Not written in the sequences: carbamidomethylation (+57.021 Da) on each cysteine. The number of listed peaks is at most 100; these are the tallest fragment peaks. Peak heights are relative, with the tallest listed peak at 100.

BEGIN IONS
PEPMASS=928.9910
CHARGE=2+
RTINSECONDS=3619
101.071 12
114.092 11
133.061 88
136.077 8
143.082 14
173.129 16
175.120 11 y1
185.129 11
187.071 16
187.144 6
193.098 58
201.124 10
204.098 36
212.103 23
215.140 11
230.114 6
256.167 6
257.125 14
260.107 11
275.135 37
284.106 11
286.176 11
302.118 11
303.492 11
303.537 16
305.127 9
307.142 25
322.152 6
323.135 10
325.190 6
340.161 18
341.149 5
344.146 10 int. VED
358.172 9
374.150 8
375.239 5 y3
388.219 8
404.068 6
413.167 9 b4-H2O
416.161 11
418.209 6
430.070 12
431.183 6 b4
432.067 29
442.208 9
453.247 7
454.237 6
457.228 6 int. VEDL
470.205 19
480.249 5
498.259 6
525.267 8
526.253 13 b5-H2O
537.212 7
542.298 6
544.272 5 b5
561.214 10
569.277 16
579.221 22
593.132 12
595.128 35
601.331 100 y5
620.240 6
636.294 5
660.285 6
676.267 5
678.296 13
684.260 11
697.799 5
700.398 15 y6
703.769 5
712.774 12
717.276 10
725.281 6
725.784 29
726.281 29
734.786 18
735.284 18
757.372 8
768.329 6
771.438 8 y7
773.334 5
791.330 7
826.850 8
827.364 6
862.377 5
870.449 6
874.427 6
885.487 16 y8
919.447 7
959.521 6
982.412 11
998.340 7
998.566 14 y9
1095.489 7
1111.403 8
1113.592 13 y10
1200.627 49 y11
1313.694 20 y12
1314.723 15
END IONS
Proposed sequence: SVEDLISDLNAVPESIR
Estimated confidence: 0.99
Mods: none
Molecular formula: C79H133N21O30
Monoisotopic mass: 1855.9527 Da
Explained intensity: 22%
Protein: Superoxide dismutase (DFP98_12640, A0A3D9INL2)
Location: 53-69
Precursor neutral mass: 1855.967 Da

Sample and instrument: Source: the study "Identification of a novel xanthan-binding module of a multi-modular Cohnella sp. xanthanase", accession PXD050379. The sample originates from Cohnella sp. Conditions of this sample: strain: 56 VKM B-36720; genome: JAZDQE000000000; material: culture supernatant (secretome); extract: in-gel tryptic digest. The digesting enzyme was trypsin. Precursors were fragmented using HCD; instrument: Q Exactive HF.